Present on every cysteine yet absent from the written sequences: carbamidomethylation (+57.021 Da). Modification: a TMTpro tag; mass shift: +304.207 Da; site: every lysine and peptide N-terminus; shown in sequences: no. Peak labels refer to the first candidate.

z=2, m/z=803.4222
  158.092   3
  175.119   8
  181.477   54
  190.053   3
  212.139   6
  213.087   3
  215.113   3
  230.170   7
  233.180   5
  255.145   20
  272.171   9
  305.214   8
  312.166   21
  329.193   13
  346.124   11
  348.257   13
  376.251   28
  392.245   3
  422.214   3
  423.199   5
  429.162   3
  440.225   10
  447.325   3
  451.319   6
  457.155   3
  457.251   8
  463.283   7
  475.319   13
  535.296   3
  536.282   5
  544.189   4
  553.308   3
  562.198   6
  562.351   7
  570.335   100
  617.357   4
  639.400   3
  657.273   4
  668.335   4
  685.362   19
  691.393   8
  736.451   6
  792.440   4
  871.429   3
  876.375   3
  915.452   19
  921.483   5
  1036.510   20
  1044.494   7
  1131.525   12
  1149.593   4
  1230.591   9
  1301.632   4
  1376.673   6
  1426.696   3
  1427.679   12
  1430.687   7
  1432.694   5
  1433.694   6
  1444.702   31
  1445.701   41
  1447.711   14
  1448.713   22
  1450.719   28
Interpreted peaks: 158.092 y1-NH3; 175.119 y1; 255.145 y2-NH3; 272.171 y2; 305.214 whole tag; 312.166 y3-NH3; 329.193 y3; 346.124 internal TED; 348.257 a1; 376.251 b1; 440.225 y4-NH3; 447.325 a2; 457.251 y4; 475.319 b2; 553.308 y5-NH3; 562.351 b3; 570.335 y5; 668.335 y6-NH3; 685.362 y6; 691.393 b4; 792.440 b5; 915.452 y8; 921.483 b6; 1036.510 b7; 1044.494 y9; 1131.525 y10; 1149.593 b8; 1230.591 y11
Peptide: AVSETEDLQGPR
How sure: high, 99%
Competing matches: none
PTMs: only the fixed ones; Theoretical neutral mass: 1604.8331 Da; Error: -2.0 ppm; Share of listed intensity explained: 54%; Cleavages seen: 11 of 11; Organism: Mus musculus; Residues the ladder does not order: none

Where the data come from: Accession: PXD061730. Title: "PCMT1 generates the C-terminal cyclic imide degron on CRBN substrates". The study covers Homo sapiens and Mus musculus. Sample conditions: run type: fraction series; material: hippocampus; tmt channels: wild type and Crbn knockout mice (4 each); fraction: 4. The digest was prepared with trypsin. Spectra were recorded on Orbitrap Eclipse using HCD fragmentation.